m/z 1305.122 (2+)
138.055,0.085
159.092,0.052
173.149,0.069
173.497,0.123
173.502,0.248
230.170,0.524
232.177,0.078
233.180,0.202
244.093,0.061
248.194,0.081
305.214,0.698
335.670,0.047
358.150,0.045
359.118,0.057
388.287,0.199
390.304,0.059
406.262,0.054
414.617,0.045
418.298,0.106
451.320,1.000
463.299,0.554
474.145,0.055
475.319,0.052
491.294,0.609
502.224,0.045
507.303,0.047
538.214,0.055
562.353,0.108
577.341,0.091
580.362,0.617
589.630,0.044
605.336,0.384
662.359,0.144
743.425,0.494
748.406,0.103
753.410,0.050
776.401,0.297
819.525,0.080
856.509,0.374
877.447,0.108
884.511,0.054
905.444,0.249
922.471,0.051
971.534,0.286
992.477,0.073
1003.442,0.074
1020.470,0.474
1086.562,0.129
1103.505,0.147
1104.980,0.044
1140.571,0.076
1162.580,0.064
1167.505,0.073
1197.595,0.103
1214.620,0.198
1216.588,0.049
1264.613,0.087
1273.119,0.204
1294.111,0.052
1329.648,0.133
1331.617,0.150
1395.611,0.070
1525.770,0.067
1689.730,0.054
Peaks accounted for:
y1+ +K(tmtpro) 451.320
y2+ +E 580.362
y3+ +Y 743.425
y4+ +L 856.509
y5+ +D 971.534
y6+ +D 1086.562
y7+ +Q 1214.620
y8+ +D 1329.648
b1+ +(tmtpro)-W 491.294
b2+ +N 605.336
b3+ +G 662.359
b4+ +N 776.401
b5+ +E 905.444
b6+ +D 1020.470
b7+ +M(ox) 1167.505
b9+ +ID 1395.611
y2-H2O+ 562.353
y7-NH3+ 1197.595
y10-CH4SO+ 1525.770
b6-NH3+ 1003.442
b7-CH4SO+ 1103.505
b8-CH4SO+ 1216.588
b9-CH4SO+ 1331.617
b12-CH4SO+ 1689.730
a1+ 463.299
a2+ 577.341
a4+ 748.406
a5+ 877.447
a6+ 992.477
p-CH4SO++ 1273.119
internal NE 244.093
internal NED 359.118
internal DQDD 474.145
immonium W 159.092
intact tag 305.214
Candidates:
1) (tmtpro)-WNGNEDM(ox)IDQDDLYEK(tmtpro) [99%]
Mods: a TMTpro tag on the N-terminus, oxidation on M7 and a TMTpro tag on K16 | Elemental formula: C100[13C]14H171N23[15N]4O40S | Share of listed intensity explained: 75% | Bonds covered: 15 of 15 | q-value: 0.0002 | Protein's organism: Rattus norvegicus | Neutral mass: 2608.229 Da

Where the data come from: Biological source: Rattus norvegicus. Experimental condition: material: whole brain. Peptides were produced with trypsin as the protease. Mass spectrometer: Orbitrap Fusion. Fragmentation method: HCD.